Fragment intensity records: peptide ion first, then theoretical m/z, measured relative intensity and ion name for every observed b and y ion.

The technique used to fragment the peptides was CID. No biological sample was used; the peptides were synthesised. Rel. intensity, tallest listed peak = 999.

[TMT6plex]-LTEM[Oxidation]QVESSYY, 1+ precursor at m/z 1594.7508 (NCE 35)
  1076.5496	999 b7
  1413.6769	936 b10
  947.5070	670 b6
  1163.5815	670 b8
  1250.6135	658 b9
  573.3445	354 b3
  848.4385	354 b5
  720.3799	114 b4
  444.3019	25 b2
  1252.5038	25 y10
  1151.4562	13 y9

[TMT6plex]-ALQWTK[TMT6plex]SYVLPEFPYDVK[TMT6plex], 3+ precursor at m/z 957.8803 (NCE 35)
  824.9950	999 b10^2
  768.4529	589 b9^2
  1223.6510	440 y8
  718.9188	240 b8^2
  850.4872	230 y5
  475.3441	140 y2
  997.5556	130 y6
  1011.5768	100 b13^2
  1336.7350	90 y9
  1648.9827	90 b10
  938.0427	80 b12^2
  1199.1484	70 b16^2
  376.2757	40 y1
  612.3291	40 y8^2
  1535.8987	40 b9
  637.3871	30 b7^2
  1435.8035	30 y10
  1436.8302	30 b8
  593.8711	20 b6^2
  668.8712	20 y9^2
  753.4344	20 y4
  1126.5981	20 y7
  1286.2168	20 y17^2
  414.2914	10 b2
  728.4293	10 b4
  829.4769	10 b5
  873.5214	10 b11^2
  1022.0820	10 y13^2
  1165.6455	10 y15^2
  1229.6748	10 y16^2

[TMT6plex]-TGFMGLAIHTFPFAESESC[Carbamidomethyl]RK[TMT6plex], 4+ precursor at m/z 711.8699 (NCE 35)
  844.4192	999 y12^2
  793.8954	719 y11^2
  720.3611	709 y10^2
  912.9487	509 y13^2
  907.4909	410 b7
  1020.5750	390 b8
  608.9682	290 y13^3
  579.3206	240 b9^2
  629.8444	240 b10^2
  498.2607	200 y6^2
  908.4821	200 y5
  836.4538	190 b6
  723.3697	160 b5
  703.3786	140 b11^2
  376.2757	100 y1
  390.2234	90 y4^2
  646.6629	80 y14^3
  671.8348	80 y9^2
  925.4791	80 b15^2
  969.4907	80 y14^2
  454.7447	70 y5^2
  666.3483	70 b4
  692.4075	60 y3
  598.3005	50 y8^2
  670.3419	50 y15^3
  823.7346	50 b20^3
  535.3077	40 b3
  779.4395	40 y4
  838.7539	40 y20^3
  995.5142	40 y6
  1005.0092	40 y15^2
  1033.5164	40 b17^2
  562.7820	30 y7^2
  727.0438	30 y17^3
  751.9050	30 b12^2
  825.4392	30 b13^2
  480.5765	20 y10^3
  529.5993	20 y11^3
  770.7239	20 y18^3
  819.7467	20 y19^3
  860.9578	20 b14^2
  968.9951	20 b16^2
  331.2179	10 b1
  388.2393	10 b2
  448.2256	10 y9^3
  532.3768	10 y2
  563.2819	10 y12^3
  1124.5568	10 y7
  1195.5939	10 y8

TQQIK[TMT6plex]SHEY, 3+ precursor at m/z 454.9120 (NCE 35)
  567.3113	999 y7^2
  503.2820	470 y6^2
  230.1135	260 b2
  446.7399	260 y5^2
  591.3275	210 b8^2
  535.2147	90 y4
  414.7607	80 b5^2
  631.3406	70 y8^2
  526.8062	60 b7^2
  358.1721	50 b3
  448.1827	50 y3
  182.0812	40 y1
  471.2562	30 b4
  311.1237	20 y2

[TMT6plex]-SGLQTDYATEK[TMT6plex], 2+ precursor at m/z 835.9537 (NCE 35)
  376.2757	999 y1
  677.4031	370 y4
  615.3663	240 b4
  606.3660	220 y3
  1295.6317	200 b10
  487.3078	180 b3
  840.4664	180 y5
  955.4934	180 y6
  716.4140	170 b5
  1065.5414	150 b8
  505.3183	140 y2
  1056.5410	110 y7
  1297.6837	100 y9
  317.2022	90 b1
  1166.5891	90 b9
  1184.5996	90 y8
  1354.7052	90 y10
  649.3455	70 y9^2
  994.5043	70 b7
  374.2237	50 b2
  677.8562	50 y10^2
  528.7742	20 y7^2

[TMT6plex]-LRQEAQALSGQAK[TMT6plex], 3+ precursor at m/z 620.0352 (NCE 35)
  719.4249	999 y5
  632.3929	584 y4
  706.3964	430 b11^2
  376.2757	415 y1
  575.3714	200 y3
  832.5090	184 y6
  642.3671	169 b10^2
  613.8564	138 b9^2
  1026.5894	138 b7
  903.5461	92 y7
  955.5522	77 b6
  1139.6735	77 b8
  447.3128	46 y2
  756.4565	46 b4
  827.4937	46 b5
  1102.6418	46 y9
  570.3403	31 b8^2
  758.4257	31 y12^2
  250.1813	15 b2^2
  343.2543	15 b1
  627.4139	15 b3
  1226.7054	15 b9
  1283.7269	15 b10

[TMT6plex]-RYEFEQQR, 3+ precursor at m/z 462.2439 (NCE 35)
  605.8063	999 b7^2
  431.2361	979 y3
  339.6923	705 b3^2
  541.7770	705 b6^2
  477.7478	685 b5^2
  560.2787	529 y4
  413.2265	450 b4^2
  707.3471	431 y5
  175.1190	235 y1
  193.6393	215 b1^2
  303.1775	176 y2
  354.1772	118 y5^2
  386.2713	118 b1
  678.3773	59 b3
  275.1710	39 b2^2
  280.6430	39 y4^2
  500.2302	39 y7^2
  836.3897	39 y6
  999.4531	39 y7
  1082.5469	39 b6
  825.4457	20 b4
  954.4882	20 b5

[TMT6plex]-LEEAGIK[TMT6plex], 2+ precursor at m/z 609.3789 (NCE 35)
  472.2969	999 b2
  601.3395	989 b3
  376.2757	969 y1
  875.5035	819 y6
  546.3813	729 y3
  617.4184	729 y4
  746.4610	709 y5
  672.3766	500 b4
  343.2543	480 b1
  729.3980	420 b5
  842.4821	410 b6
  489.3598	270 y2

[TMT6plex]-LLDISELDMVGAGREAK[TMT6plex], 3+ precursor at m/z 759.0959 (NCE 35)
  574.3264	999 y9^2
  852.9612	749 y14^2
  571.3653	490 b3
  967.0167	370 y16^2
  1128.6350	340 b8
  688.3819	250 y11^2
  900.5240	250 b6
  456.3383	230 b2
  910.4747	210 y15^2
  343.2543	200 b1
  796.4192	160 y13^2
  376.2757	120 y1
  576.3555	120 y3
  684.4493	120 b4
  917.5366	100 y7
  950.5060	100 b16^2
  447.3128	90 y2
  850.4661	70 b14^2
  732.4565	60 y4
  1013.6080	60 b7
  508.8062	50 y8^2
  771.4814	50 b5
  914.9874	50 b15^2
  1016.6050	50 y8
  1147.6455	50 y9
  789.4780	40 y5
  1358.7439	40 b10
  430.7612	30 y6^2
  459.2719	30 y7^2
  631.8398	30 y10^2
  1259.6754	30 b9
  395.2426	20 y5^2
  860.5151	20 y6
  1262.6725	20 y10
  752.9032	10 y12^2
  1375.7565	10 y11

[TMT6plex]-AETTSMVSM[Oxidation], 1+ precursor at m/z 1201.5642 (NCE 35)
  949.4862	999 b7
  850.4178	430 b6
  1036.5182	420 b8
  719.3773	160 b5
  632.3453	70 b4
  430.2499	40 b2
  531.2976	40 b3

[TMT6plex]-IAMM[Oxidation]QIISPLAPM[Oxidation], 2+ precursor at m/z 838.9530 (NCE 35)
  1414.7999	999 b11
  1046.5940	460 b7
  1133.6260	430 b8
  263.1060	400 y2
  631.3120	340 y6
  544.2800	270 y5
  1343.7628	110 b10
  545.3318	100 b3
  933.5099	100 b6
  334.1431	80 y3
  744.3961	60 y7
  692.3672	40 b4
  820.4258	40 b5
  343.2543	20 b1
  414.2914	20 b2
  1334.6517	20 y12
  985.5387	10 y9

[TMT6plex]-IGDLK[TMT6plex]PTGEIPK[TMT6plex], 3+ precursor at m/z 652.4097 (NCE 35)
  720.9631	999 y9^2
  515.3027	985 b3
  685.4082	915 b9^2
  473.3285	886 y2
  493.3260	844 b5^2
  741.9503	577 b10^2
  620.8869	422 b8^2
  970.5771	408 y7
  806.9874	352 y11^2
  376.2757	338 y1
  343.2543	253 b1
  586.4125	183 y3
  592.3762	183 b7^2
  772.4766	127 y5
  628.3867	113 b4
  541.8524	70 b6^2
  715.4551	70 y4
  790.4766	70 b11^2
  386.7419	56 y5^2
  400.2757	56 b2
  485.7922	56 y7^2
  664.4211	56 y8^2
  778.4766	56 y10^2
  873.5243	56 y6
  985.6447	56 b5
  1482.8932	56 b10
  1327.8350	28 y8
  358.2312	14 y4^2
  1369.8091	14 b9